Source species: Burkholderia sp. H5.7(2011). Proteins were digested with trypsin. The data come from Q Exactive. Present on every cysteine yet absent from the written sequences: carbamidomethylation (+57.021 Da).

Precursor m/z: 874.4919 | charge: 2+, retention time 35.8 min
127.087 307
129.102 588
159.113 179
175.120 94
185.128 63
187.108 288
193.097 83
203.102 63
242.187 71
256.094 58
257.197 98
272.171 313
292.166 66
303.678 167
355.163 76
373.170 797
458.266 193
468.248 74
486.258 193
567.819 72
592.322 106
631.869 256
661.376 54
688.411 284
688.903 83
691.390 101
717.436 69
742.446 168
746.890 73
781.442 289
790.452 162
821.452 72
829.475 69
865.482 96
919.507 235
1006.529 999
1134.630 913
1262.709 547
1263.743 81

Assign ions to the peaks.
* 159.11 = a2
* 175.12 = y1
* 187.11 = b2
* 242.19 = internal IK
* 257.20 = internal KK
* 355.16 = b4-H2O
* 373.17 = b4
* 458.27 = a5
* 468.25 = b5-H2O
* 486.26 = b5
* 567.82 = y10++
* 592.32 = y5
* 631.87 = y11++
* 688.41 = y12++
* 691.39 = y6
* 742.45 = b7
* 781.44 = y14++
* 790.45 = y7
* 829.48 = b8
* 865.48 = p-H2O++
* 919.51 = y8
* 1006.53 = y9
* 1134.63 = y10
* 1262.71 = y11

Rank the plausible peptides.
SVADIKKSEVVAQFAR
Assignment confidence: very high
Close rivals: -